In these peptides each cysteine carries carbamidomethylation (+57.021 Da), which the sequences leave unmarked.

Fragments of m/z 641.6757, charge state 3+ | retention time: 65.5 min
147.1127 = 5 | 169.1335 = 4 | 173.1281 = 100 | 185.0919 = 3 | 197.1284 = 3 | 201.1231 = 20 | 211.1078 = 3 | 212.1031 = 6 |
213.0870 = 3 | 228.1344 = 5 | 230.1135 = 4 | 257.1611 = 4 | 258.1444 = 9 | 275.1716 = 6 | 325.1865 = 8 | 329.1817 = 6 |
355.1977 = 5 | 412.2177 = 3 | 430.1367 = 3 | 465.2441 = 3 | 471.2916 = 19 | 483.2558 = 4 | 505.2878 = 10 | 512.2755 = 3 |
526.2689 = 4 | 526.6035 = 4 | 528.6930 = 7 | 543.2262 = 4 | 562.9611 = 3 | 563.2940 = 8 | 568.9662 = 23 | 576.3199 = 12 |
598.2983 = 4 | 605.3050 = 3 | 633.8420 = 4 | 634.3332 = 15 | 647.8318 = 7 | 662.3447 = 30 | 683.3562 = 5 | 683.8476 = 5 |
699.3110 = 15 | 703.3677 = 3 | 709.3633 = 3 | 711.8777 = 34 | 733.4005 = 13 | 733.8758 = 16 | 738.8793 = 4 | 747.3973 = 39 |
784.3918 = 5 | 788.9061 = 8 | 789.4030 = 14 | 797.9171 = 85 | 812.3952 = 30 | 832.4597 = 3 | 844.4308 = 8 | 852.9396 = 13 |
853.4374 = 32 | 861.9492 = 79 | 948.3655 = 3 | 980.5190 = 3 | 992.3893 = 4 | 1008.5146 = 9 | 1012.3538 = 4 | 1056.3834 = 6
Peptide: SIQTAVGDRYVVEAMRK
Probability correct: 99%
Calculated monoisotopic mass: 1922.0044 Da
Cleavages seen: 10 of 16
Protein: Phosphoglucosamine mutase (glmM, A0ABN3ZIP0)
Position in protein: 301-317
Fragment ions: y1 147.1127 | y4 505.2878 | y5 634.3332 | y6 733.4005 | y9++ 576.3199 | y11++ 662.3447 | y12++ 711.8777 | y13++ 747.3973 | y14++ 797.9171 | y15++ 861.9492 | b2 201.1231 | b3 329.1817 | y12-NH3++ 703.3677 | y13-NH3++ 738.8793 | y14-NH3++ 789.4030 | y15-H2O++ 852.9396 | y15-NH3++ 853.4374 | b4-H2O 412.2177 | b5-H2O 483.2558 | a2 173.1281 | internal QT-H2O 212.1031 | internal AVG 228.1344 | internal QT 230.1135

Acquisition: Source species: Bacillus atrophaeus ATCC 9372. The sample: strain: ATCC 9372; material: spores; extract: SDS-PAGE single band, trypsin digest. Proteolysis: trypsin. MS/MS acquired on Q Exactive HF.